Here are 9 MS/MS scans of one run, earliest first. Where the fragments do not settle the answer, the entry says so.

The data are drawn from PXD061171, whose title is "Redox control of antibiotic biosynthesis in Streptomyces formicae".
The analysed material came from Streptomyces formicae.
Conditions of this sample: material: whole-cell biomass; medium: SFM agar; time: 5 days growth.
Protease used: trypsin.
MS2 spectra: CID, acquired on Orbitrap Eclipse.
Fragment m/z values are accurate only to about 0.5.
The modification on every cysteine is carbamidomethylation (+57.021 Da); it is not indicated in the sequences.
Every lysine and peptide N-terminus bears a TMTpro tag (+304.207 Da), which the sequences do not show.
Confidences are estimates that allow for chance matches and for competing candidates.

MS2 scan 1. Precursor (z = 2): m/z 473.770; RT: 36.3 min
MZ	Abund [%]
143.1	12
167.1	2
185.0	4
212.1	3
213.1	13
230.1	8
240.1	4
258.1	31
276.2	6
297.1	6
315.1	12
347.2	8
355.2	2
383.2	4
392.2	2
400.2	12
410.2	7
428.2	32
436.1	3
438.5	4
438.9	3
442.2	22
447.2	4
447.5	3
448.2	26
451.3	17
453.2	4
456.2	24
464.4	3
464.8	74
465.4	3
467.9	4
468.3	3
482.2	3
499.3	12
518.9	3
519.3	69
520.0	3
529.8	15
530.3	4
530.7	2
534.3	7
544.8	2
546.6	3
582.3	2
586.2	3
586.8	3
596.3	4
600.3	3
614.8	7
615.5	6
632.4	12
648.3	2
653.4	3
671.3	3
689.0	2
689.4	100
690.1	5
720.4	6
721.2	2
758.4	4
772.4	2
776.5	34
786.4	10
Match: unidentified

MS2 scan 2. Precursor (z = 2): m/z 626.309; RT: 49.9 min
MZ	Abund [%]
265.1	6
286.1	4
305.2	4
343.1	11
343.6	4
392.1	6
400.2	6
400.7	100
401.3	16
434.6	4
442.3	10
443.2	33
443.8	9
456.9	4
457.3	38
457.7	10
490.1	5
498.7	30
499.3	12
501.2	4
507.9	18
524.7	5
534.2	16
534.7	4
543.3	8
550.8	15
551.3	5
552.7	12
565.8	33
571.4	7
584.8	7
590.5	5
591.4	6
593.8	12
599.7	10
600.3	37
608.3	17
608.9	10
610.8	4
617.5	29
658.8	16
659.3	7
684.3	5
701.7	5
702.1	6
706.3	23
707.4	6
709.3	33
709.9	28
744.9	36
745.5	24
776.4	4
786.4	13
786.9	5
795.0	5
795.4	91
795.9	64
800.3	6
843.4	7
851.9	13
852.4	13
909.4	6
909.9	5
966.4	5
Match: unknown

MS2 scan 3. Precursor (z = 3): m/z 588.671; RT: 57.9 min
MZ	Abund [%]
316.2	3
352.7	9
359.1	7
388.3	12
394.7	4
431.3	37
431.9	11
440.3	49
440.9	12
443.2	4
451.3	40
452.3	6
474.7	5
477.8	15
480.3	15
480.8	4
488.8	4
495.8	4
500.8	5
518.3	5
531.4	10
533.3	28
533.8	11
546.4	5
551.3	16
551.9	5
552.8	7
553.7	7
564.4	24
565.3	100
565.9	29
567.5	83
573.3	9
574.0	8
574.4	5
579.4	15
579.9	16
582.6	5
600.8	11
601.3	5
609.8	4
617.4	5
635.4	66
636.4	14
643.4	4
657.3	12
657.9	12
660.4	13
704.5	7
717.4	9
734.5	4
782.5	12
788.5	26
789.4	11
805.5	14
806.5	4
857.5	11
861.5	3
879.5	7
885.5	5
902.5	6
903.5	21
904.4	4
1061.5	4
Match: no peptide assigned

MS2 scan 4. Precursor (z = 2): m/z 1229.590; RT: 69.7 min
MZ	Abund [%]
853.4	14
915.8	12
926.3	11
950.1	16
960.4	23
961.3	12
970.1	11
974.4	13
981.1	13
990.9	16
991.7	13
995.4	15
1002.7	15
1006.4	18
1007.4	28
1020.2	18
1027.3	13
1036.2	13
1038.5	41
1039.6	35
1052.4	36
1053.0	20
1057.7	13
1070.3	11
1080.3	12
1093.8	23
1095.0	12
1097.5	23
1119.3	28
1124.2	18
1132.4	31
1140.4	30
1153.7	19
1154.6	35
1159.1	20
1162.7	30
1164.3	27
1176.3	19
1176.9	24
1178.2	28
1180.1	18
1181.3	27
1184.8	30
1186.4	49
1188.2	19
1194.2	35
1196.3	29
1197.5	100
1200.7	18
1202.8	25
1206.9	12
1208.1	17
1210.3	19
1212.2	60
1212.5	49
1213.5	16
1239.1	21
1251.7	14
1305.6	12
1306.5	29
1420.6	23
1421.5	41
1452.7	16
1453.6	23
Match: not identified

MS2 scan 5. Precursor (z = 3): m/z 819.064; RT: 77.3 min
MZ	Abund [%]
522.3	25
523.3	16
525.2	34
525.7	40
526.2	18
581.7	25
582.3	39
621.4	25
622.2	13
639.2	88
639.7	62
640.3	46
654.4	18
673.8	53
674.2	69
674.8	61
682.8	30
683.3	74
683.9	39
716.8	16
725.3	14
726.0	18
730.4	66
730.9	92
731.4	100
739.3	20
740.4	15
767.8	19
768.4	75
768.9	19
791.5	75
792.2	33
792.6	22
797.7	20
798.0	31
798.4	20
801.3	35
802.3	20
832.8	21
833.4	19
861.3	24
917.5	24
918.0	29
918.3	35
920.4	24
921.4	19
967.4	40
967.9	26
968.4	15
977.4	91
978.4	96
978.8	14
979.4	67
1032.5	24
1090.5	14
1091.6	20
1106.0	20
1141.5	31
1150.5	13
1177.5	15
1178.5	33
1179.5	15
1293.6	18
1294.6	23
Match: none found

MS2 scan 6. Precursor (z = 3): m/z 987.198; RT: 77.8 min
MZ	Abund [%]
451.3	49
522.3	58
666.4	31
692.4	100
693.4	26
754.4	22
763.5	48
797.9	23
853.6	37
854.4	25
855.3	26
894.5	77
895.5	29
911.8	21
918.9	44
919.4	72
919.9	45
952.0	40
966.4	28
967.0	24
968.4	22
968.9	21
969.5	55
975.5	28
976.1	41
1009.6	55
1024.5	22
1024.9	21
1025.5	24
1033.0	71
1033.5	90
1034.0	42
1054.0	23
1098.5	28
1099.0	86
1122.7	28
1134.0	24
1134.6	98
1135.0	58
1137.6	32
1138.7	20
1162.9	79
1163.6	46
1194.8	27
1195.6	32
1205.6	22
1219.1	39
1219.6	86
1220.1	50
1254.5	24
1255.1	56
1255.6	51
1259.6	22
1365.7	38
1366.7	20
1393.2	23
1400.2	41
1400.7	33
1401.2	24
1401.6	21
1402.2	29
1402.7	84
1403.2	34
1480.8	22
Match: none found

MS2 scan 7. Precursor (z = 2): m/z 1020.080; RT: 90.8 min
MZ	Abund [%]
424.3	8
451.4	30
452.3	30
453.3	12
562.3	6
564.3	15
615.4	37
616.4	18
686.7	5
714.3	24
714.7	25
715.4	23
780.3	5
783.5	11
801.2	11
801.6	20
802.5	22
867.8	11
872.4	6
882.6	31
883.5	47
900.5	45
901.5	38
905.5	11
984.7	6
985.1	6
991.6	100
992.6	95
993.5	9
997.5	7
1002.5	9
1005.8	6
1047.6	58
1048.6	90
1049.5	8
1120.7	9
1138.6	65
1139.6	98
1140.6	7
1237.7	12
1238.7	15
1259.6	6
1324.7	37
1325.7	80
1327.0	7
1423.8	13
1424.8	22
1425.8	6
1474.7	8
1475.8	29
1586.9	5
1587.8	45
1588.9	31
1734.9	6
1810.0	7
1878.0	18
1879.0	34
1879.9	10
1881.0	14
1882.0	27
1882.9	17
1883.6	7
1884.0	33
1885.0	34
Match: none found

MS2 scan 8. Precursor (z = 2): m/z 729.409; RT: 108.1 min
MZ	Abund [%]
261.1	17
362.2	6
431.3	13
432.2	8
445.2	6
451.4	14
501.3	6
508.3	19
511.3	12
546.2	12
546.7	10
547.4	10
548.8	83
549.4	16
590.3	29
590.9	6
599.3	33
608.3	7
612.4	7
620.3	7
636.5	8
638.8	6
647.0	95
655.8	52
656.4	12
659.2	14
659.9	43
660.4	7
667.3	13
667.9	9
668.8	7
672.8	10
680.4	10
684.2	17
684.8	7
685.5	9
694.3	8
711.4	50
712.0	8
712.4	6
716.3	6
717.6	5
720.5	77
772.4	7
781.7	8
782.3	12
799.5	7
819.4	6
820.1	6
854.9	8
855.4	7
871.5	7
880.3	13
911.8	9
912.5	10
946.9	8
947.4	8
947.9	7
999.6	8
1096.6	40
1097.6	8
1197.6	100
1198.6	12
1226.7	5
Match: unassigned

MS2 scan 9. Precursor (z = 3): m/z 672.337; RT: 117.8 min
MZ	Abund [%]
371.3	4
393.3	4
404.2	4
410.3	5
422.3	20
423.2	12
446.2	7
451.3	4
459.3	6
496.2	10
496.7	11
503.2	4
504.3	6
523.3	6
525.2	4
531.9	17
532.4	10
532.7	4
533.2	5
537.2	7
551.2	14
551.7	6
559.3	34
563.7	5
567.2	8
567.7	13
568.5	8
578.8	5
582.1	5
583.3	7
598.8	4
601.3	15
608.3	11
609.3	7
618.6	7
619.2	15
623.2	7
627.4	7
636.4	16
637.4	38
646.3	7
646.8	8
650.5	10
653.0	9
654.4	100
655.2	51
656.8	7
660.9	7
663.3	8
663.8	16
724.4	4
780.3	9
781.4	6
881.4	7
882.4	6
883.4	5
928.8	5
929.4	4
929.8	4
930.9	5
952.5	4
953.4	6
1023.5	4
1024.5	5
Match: unidentified